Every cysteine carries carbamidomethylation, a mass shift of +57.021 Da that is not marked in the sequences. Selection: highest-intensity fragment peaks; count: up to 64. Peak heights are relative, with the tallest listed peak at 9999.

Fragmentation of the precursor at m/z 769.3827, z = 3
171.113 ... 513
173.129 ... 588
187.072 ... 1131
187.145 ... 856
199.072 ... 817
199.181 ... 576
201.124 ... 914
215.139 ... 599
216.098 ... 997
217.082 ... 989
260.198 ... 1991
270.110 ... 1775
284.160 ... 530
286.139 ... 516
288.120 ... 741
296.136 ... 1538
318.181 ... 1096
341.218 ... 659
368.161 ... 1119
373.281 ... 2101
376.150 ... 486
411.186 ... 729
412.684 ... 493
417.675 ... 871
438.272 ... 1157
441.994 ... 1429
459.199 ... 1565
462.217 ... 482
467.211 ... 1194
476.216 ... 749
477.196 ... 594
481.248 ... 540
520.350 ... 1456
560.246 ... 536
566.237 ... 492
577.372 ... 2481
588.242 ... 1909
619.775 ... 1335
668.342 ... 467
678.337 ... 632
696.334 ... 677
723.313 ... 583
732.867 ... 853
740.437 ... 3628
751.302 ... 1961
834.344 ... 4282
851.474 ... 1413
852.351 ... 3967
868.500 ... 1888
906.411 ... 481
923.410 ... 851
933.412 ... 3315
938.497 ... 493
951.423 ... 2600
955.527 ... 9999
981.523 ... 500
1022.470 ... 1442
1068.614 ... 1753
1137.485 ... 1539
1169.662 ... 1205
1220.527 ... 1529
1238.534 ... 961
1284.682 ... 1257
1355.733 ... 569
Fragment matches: internal-VA = 171.11, internal-TV-CO = 173.13, internal-AD = 187.07, y3++ = 187.15, internal-DT-H2O = 199.07, internal-TV = 201.12, internal-TL = 215.14, internal-SQ = 216.10, internal-DT = 217.08, y2+ = 260.20, internal-ADT-H2O = 270.11, internal-VAD = 286.14, internal-ADT = 288.12, b3+ = 296.14, internal-GFL = 318.18, internal-YGF = 368.16, y3+ = 373.28, b7-H2O++ = 417.68, b4+ = 459.20, b8-H2O++ = 467.21, b8++ = 476.22, internal-YGFL = 481.25, y4+ = 520.35, b10-H2O++ = 560.25, y5+ = 577.37, b5+ = 588.24, b11++ = 619.78, a6+ = 723.31, y6+ = 740.44, b6+ = 751.30, b7-H2O+ = 834.34, y7-NH3+ = 851.47, b7+ = 852.35, y7+ = 868.50, b8-H2O+ = 933.41, y8-NH3+ = 938.50, b8+ = 951.42, y8+ = 955.53, b9+ = 1022.47, y9+ = 1068.61, b10+ = 1137.49, y10+ = 1169.66, b11-H2O+ = 1220.53, b11+ = 1238.53, y11+ = 1284.68, y12+ = 1355.73
Top candidate: GTHYEYTVADTLSQYGFLLK
Chance of being right: 0.99
Precursor error: -0.2 ppm
Cleavages seen: 16 of 19
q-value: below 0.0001
Source protein: Cell morphogenesis protein PAG1 (FUG_LOCUS350207, A0A4E9DHX4)
Residues: 2601-2620
Organism: Gibberella zeae
Neutral mass: 2305.126 Da
Order not fixed by the main ion series: G1-H3, L19-K20

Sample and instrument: Organism of origin: Fusarium graminearum. Sample details: extract: stress granule-enriched fraction. Digest: trypsin. The experiment used Q Exactive as its mass spectrometer.